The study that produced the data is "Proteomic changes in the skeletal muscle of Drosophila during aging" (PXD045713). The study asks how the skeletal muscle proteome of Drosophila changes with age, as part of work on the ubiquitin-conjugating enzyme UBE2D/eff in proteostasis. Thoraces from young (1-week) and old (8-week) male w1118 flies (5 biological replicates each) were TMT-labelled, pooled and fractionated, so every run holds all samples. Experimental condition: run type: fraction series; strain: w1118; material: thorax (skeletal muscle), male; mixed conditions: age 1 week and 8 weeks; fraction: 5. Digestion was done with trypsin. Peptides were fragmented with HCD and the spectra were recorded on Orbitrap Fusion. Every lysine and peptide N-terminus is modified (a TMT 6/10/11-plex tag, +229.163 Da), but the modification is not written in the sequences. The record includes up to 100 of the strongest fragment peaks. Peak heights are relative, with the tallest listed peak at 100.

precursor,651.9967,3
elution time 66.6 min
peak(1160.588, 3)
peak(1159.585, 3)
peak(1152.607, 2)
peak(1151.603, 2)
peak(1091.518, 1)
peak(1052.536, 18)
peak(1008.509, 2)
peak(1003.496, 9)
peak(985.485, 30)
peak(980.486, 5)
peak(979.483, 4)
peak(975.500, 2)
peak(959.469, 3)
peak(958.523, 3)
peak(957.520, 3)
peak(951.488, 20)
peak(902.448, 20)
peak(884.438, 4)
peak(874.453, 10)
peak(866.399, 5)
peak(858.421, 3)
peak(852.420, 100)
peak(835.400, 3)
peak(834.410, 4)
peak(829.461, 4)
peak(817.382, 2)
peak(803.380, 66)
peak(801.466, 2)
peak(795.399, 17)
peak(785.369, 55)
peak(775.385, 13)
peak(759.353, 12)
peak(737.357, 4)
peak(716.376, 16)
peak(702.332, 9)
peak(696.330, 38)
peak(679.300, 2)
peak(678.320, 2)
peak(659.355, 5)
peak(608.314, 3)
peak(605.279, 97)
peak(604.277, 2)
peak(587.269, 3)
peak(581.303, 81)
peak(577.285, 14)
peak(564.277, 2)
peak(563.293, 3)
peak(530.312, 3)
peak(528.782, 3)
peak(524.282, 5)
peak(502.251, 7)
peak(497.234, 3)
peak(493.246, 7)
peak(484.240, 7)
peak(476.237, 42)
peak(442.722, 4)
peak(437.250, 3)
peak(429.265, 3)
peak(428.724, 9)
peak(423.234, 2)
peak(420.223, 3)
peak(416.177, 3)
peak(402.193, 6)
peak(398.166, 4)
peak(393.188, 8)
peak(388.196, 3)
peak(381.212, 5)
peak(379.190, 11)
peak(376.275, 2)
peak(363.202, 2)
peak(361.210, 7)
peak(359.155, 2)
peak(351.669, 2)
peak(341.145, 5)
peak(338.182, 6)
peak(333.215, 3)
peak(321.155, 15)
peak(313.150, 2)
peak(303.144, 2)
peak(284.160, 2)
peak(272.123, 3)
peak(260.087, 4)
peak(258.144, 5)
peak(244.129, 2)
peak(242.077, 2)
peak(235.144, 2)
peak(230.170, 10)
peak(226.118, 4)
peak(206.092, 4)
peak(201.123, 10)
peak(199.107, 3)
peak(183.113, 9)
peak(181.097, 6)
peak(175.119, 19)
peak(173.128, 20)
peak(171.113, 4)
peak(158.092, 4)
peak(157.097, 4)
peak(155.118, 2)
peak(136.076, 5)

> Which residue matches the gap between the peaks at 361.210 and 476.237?
Spacing 115.027 -> aspartate (D), residue mass 115.027.

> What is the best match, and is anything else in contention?
#1 MDEPTVTVGVDGSVYR [99%]

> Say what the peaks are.
y1 +R: 175.12
y2 +Y: 338.18
y3 +V: 437.25
y4 +S: 524.28
y5 +G: 581.30
y6 +D: 696.33
y7 +V: 795.40
y8 +G: 852.42
y9 +V: 951.49
y10 +T: 1052.54
y11 +V: 1151.60
b1 +M: 361.21
b2 +D: 476.24
b3 +E: 605.28
b4 +P: 702.33
b5 +T: 803.38
b6 +V: 902.45
b7 +T: 1003.50
b9 +VG: 1159.59
y1-NH3: 158.09
y2-NH3: 321.16
y3-NH3: 420.22
y5-H2O: 563.29
y5-NH3: 564.28
y6-H2O: 678.32
y6-NH3: 679.30
y8-H2O: 834.41
y8-NH3: 835.40
b3-H2O: 587.27
b5-H2O: 785.37
b6-H2O: 884.44
b7-H2O: 985.49
a1: 333.22
a3: 577.29
a5: 775.39
a6: 874.45
a7: 975.50
internal-VG: 157.10
internal-PT-CO: 171.11
internal-TV-CO: 173.13
internal-PT-H2O: 181.10
internal-TV-H2O: 183.11
internal-PT: 199.11
internal-TV: 201.12
internal-GSV-H2O: 226.12
internal-DGS-H2O: 242.08
internal-GSV: 244.13
internal-TVG: 258.14
internal-DGS: 260.09
internal-GVD: 272.12
internal-VDGS: 359.16
imm. Y: 136.08
tag ion: 230.17
y11 13C: 1152.61
b9 13C: 1160.59

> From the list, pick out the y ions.
y1, y2, y3, y4, y5, y6, y7, y8, y9, y10 and y11.

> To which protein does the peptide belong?
Phosphotransferase (Hex-A, Q9W330), residues 473 to 488 (other genes whose proteins hold it: 1).

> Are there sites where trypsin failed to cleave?
No.

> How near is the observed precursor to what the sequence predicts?
Theoretical m/z = 651.9978, thus error = -1.7 ppm.